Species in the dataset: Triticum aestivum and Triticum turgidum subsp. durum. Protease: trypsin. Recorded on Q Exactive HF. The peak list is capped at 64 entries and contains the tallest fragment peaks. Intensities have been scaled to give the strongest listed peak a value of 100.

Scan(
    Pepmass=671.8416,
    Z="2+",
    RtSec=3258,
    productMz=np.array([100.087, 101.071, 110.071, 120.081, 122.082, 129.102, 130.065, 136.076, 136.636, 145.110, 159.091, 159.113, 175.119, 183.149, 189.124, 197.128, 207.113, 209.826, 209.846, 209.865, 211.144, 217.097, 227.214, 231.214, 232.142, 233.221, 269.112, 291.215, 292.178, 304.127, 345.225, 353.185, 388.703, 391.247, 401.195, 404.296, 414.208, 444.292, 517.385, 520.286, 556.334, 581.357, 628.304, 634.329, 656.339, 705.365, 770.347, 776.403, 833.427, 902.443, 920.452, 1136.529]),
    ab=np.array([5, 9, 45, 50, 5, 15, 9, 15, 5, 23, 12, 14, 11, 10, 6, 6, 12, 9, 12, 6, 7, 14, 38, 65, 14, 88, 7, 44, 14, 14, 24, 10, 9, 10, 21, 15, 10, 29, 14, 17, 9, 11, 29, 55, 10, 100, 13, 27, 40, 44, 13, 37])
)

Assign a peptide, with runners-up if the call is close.
[iTRAQ4plex]-FVENAAGSFSVA
How sure: 0.99

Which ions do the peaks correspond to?
705.365 b5; 634.329 b4; 120.081 imm F; 902.443 b8-18; 833.427 b7; 1136.529 b10-18; 776.403 b6; 145.110 intact tag; 520.286 b3; 292.178 b1; 920.452 b8; 391.247 b2; 189.124 y2

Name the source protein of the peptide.
Oxygen-evolving enhancer protein 2, chloroplastic (PSBP, Q00434, Triticum aestivum), residues 247 to 258 (other genes whose proteins hold it: 6).

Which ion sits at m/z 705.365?
The annotation at m/z 705.365 is b5, which stands for the first 5 residues (FVENA), charge 1+.